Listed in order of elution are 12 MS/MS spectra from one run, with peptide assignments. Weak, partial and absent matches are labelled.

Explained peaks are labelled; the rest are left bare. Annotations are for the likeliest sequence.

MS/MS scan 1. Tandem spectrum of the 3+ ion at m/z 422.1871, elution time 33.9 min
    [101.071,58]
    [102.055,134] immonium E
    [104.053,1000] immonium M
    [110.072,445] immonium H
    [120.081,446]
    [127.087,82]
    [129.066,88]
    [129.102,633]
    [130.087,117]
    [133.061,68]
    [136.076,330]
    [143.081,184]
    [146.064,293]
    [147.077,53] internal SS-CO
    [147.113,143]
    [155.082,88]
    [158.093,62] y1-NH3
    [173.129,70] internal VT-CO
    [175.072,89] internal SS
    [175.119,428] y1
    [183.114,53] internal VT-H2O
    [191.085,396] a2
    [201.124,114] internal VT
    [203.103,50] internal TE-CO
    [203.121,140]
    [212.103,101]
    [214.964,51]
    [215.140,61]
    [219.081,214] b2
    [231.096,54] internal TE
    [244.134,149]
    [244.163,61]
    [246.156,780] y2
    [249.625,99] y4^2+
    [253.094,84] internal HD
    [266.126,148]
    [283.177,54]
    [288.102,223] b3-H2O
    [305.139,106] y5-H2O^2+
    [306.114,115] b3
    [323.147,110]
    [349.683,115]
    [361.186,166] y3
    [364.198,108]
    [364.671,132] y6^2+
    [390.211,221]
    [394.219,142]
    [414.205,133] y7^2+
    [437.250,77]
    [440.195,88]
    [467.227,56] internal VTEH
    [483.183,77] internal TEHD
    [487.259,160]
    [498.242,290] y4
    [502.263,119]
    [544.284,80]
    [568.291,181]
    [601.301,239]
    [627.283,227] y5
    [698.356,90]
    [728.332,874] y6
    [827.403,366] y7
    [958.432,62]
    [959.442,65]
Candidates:
- MSSMVTEHDAR via the M+1 peak, 99%
Chemical formula: C49H82N16O19S2
Explained intensity: 57%
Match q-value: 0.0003
Precursor neutral mass: 1263.539 Da (M+1 peak)

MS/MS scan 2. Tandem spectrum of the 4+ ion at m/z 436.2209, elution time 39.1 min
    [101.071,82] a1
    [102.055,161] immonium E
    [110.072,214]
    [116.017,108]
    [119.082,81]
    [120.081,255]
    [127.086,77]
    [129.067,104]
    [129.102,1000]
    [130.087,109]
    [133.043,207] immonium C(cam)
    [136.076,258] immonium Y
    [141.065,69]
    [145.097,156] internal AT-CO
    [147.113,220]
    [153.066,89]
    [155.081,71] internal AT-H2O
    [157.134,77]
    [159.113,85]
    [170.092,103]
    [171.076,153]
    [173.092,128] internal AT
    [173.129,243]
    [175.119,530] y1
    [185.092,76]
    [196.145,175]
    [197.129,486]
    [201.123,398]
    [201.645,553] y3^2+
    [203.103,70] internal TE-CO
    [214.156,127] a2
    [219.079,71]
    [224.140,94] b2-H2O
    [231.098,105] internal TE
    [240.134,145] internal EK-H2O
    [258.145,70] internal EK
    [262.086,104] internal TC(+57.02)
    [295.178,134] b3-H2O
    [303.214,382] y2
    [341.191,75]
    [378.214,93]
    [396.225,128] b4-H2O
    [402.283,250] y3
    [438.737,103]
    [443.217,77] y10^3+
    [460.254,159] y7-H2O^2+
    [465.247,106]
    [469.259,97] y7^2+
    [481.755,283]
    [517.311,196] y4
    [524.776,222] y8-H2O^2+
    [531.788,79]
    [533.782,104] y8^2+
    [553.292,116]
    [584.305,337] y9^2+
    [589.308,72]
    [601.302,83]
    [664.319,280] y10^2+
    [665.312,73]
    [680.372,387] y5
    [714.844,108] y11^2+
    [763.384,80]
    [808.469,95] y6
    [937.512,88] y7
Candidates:
- QLATC(+57.02)TEEKYDVKR via the M+1 peak, 99%
Chemical formula: C73H121N21O26S
Explained intensity: 52%
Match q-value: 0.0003
Precursor neutral mass: 1740.854 Da (M+1 peak)

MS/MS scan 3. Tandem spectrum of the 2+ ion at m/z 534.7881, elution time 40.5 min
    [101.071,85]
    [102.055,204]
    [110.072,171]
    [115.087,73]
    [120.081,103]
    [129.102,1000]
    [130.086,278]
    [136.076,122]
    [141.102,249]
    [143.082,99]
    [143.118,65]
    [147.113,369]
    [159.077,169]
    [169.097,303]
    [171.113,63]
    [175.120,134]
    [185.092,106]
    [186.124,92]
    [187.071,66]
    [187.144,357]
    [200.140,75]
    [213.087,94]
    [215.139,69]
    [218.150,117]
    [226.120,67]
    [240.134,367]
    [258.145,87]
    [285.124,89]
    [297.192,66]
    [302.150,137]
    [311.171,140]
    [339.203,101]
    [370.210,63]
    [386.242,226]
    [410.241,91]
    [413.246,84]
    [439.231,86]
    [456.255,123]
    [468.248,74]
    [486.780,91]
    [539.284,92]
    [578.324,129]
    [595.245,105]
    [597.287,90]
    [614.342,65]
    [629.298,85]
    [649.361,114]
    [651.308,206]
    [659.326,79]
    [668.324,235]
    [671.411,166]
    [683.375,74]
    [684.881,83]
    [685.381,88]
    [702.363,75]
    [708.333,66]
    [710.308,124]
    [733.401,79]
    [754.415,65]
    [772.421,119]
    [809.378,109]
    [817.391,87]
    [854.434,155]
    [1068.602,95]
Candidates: unidentified
Precursor neutral mass: 1067.562 Da

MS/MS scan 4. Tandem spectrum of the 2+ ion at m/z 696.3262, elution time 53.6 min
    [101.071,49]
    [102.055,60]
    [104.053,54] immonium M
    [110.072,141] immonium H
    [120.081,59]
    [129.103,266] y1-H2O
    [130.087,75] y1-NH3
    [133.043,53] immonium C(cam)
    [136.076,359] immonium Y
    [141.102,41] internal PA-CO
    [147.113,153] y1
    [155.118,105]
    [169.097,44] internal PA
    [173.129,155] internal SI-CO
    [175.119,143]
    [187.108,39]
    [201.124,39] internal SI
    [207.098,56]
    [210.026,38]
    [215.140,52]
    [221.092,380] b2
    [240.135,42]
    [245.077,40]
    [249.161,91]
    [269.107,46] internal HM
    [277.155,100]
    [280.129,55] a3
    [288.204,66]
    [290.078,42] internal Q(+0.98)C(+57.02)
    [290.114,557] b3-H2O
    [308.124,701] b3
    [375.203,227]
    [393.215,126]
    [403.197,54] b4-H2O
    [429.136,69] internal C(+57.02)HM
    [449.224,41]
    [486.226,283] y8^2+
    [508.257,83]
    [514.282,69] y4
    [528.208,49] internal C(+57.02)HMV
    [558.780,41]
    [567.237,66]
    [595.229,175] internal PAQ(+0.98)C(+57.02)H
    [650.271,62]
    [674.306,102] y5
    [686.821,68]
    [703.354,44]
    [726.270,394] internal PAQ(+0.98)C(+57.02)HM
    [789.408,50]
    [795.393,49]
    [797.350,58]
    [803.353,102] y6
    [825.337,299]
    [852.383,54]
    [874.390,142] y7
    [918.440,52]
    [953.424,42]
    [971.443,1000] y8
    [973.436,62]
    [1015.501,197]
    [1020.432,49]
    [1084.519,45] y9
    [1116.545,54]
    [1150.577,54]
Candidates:
- YGSIPAQ(+0.98)C(+57.02)HMVK, 99%
Chemical formula: C60H94N16O18S2
Explained intensity: 67%
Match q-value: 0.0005
Precursor neutral mass: 1390.638 Da

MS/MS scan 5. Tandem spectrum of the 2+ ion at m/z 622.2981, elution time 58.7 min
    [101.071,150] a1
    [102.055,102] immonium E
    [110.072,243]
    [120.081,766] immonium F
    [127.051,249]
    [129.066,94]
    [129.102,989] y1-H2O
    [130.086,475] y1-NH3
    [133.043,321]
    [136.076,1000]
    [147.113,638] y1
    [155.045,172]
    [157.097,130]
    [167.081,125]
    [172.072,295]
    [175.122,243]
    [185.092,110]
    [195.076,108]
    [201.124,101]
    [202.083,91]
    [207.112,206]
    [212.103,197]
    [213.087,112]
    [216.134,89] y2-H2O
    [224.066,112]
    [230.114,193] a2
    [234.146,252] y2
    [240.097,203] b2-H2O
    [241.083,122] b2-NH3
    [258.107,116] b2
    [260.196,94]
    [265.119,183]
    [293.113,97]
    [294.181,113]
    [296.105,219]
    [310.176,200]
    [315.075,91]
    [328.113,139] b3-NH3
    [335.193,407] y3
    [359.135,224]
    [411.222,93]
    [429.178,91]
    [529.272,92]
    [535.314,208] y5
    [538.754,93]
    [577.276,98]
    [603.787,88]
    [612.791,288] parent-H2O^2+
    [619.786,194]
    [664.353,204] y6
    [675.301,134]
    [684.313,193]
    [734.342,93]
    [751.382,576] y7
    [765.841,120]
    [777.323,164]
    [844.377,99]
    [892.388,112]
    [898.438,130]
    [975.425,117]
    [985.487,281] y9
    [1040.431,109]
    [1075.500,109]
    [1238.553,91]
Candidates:
- QESFSESITSK via the M+1 peak, 99%
Chemical formula: C52H83N13O22
Explained intensity: 46%
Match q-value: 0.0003
Precursor neutral mass: 1242.582 Da (M+1 peak)

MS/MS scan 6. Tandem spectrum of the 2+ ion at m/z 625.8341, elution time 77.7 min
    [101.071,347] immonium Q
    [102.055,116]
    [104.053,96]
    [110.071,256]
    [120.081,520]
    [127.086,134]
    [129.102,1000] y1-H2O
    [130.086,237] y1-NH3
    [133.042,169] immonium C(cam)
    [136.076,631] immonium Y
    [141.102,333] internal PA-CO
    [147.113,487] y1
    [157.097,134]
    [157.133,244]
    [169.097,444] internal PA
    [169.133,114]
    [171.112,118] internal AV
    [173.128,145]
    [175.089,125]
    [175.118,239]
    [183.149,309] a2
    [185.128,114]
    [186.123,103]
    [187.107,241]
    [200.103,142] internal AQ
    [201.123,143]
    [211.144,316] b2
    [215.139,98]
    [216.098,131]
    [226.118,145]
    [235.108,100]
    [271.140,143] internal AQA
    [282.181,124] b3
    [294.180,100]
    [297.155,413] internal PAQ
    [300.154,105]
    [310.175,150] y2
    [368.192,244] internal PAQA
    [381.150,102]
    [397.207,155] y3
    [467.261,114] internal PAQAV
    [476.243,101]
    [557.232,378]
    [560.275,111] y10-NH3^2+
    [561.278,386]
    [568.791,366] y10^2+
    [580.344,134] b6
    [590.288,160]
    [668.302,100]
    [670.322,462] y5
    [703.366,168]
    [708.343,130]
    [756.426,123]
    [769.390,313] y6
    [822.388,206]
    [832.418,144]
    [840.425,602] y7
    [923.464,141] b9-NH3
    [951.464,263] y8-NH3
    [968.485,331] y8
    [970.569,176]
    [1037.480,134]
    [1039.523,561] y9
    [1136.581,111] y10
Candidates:
- LPAQAVLC(+57.02)SYK via the M+1 peak, 99%
Chemical formula: C56H92N14O16S
Explained intensity: 62%
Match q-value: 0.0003
Precursor neutral mass: 1249.654 Da (M+1 peak)

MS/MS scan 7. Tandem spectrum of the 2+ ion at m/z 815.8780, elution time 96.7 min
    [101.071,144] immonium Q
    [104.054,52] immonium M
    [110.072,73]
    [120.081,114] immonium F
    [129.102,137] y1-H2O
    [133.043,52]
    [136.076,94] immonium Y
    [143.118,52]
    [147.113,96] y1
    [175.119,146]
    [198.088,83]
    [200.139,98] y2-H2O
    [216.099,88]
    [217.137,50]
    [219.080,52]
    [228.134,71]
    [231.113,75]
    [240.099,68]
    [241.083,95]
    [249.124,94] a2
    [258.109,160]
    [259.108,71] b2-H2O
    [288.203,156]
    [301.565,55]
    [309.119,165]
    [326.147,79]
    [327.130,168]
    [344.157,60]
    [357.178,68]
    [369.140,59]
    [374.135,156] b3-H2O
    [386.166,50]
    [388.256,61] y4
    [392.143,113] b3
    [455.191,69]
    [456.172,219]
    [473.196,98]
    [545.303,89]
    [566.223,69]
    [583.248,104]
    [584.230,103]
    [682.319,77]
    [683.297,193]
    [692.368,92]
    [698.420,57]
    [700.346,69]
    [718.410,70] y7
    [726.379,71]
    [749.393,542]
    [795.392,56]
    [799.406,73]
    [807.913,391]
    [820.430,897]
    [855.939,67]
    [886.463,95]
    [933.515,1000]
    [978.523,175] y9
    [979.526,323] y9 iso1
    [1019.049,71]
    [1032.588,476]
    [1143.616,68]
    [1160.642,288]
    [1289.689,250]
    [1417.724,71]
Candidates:
- EFDMEPYTTQGLAK via the M+1 peak, 85%
Chemical formula: C72H108N16O25S
Explained intensity: 19%
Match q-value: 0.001
Precursor neutral mass: 1629.741 Da (M+1 peak)

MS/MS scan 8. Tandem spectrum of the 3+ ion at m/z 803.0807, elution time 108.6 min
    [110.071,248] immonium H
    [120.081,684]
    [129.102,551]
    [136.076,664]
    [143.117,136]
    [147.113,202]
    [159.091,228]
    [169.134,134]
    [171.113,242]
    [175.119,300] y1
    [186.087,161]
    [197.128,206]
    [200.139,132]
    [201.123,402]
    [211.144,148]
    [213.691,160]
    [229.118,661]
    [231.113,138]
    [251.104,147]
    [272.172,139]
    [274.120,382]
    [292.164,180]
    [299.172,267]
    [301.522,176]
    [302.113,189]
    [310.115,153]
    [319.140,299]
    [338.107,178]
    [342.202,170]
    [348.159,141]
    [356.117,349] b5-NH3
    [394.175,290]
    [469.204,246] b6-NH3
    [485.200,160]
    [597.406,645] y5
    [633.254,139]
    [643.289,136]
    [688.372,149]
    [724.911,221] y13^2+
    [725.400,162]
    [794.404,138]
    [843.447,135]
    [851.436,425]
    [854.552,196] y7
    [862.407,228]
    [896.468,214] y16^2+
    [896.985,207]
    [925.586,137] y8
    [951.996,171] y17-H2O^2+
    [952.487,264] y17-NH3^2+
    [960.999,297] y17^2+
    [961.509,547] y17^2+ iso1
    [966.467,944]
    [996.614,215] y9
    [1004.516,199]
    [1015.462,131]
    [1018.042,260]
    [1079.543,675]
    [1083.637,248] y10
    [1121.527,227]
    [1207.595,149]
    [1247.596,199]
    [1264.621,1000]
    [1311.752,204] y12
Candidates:
- GGSGNIEDDLHDLSAAEKPLVLR via the M+1 peak, 90%
Chemical formula: C102H168N30O37
Explained intensity: 25%
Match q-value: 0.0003
Precursor neutral mass: 2406.220 Da (M+1 peak)

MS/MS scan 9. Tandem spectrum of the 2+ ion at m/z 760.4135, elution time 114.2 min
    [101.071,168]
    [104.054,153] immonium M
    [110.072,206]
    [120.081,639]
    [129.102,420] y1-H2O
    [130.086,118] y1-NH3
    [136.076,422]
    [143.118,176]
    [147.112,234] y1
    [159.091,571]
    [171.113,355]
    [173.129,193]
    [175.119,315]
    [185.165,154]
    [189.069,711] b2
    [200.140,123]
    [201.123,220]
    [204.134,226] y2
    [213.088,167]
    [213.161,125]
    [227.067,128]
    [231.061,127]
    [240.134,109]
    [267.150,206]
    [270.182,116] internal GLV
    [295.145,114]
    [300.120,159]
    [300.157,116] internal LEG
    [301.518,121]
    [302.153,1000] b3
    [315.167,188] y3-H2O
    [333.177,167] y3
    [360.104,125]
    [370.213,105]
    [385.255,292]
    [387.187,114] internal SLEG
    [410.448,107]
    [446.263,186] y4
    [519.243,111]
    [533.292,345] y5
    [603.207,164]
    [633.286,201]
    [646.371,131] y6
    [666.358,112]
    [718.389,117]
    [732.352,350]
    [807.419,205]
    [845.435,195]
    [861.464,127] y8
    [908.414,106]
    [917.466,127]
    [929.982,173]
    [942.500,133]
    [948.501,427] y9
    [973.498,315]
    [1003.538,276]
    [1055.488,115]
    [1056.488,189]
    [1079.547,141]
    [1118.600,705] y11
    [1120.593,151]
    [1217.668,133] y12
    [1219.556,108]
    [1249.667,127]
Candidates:
- MGLVGLSNTLSLEGK via the M+1 peak, 99%
Chemical formula: C65H115N17O22S
Explained intensity: 39%
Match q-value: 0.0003
Precursor neutral mass: 1518.812 Da (M+1 peak)

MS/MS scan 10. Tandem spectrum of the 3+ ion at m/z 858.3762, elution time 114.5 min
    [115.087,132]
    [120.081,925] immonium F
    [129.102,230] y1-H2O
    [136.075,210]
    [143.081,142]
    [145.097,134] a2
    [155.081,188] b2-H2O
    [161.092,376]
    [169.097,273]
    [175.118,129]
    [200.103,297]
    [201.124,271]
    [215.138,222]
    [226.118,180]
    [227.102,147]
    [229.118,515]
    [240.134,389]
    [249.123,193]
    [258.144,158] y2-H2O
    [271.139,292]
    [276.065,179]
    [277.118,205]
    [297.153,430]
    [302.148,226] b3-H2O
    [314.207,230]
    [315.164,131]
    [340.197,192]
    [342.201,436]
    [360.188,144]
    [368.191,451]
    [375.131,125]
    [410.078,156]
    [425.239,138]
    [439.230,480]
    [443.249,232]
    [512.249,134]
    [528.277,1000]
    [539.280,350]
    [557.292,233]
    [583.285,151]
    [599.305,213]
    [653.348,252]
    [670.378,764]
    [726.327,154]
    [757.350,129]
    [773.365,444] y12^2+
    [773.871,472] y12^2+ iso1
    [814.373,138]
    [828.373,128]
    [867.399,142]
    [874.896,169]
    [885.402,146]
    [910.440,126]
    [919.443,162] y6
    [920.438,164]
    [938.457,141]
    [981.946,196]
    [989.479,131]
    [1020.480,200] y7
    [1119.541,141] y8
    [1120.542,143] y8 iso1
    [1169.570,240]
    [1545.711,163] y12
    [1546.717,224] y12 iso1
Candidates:
- ATFEC(+57.02)DVSDPEAEVTWWRDEK via the M+3 peak, 60%
Precursor neutral mass: 2572.107 Da (M+3 peak)

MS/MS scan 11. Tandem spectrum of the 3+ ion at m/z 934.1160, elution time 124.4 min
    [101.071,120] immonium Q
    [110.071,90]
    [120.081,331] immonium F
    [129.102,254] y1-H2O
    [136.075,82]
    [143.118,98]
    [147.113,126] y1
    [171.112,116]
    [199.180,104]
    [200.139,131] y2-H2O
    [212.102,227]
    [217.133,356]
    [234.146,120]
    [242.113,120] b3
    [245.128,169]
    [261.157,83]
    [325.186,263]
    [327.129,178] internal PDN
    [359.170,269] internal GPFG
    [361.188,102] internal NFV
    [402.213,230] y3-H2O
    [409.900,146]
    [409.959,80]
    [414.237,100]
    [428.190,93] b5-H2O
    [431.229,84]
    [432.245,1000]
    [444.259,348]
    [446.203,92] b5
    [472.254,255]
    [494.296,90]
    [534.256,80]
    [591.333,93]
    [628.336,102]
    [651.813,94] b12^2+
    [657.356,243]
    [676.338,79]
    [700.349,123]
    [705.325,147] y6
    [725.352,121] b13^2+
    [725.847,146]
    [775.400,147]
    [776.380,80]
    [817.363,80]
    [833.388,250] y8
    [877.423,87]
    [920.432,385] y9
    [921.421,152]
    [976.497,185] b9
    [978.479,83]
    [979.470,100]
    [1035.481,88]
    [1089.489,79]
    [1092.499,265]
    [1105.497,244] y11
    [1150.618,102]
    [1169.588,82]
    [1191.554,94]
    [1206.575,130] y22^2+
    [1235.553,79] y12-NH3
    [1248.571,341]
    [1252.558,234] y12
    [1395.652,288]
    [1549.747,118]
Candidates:
- SGPFGQVFRPDNFVFGQSGAGNNW(+15.99)AK, 70%
Precursor neutral mass: 2799.326 Da

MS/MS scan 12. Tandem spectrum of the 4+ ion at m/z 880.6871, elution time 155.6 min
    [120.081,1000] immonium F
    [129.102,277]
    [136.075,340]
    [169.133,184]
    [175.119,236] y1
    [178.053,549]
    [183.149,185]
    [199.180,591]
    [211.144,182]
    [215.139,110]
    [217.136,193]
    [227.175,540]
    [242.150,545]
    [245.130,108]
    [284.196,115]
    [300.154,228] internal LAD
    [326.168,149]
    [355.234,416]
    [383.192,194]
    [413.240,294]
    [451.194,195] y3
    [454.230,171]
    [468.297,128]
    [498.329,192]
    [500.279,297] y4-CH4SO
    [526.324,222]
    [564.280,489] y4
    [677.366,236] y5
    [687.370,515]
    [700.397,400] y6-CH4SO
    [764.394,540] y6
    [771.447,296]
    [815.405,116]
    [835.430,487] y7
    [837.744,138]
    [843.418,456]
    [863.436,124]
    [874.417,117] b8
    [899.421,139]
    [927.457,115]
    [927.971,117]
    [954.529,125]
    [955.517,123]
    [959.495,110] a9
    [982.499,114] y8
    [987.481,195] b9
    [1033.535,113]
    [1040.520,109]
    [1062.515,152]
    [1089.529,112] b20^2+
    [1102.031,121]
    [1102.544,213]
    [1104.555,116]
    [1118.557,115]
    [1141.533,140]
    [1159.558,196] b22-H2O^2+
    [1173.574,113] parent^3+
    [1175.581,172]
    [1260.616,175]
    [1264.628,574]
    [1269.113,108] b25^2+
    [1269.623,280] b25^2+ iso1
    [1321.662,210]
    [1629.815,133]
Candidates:
- KLADQC(+57.02)TGLQGFLIFHSFGGGTGSGFASLLM(+15.99)ER via the M+1 peak, 90%
Chemical formula: C156H240N42O47S2
Explained intensity: 35%
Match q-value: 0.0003
Precursor neutral mass: 3518.719 Da (M+1 peak)

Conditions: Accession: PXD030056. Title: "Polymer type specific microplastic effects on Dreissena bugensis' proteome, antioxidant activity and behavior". Sample species: Dreissena rostriformis bugensis. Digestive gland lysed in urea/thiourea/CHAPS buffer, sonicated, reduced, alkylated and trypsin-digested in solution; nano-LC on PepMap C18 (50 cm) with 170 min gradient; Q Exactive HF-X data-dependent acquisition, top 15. Sample conditions: material: digestive gland. Proteolytic enzyme: trypsin. Instrument used: Q Exactive HF-X.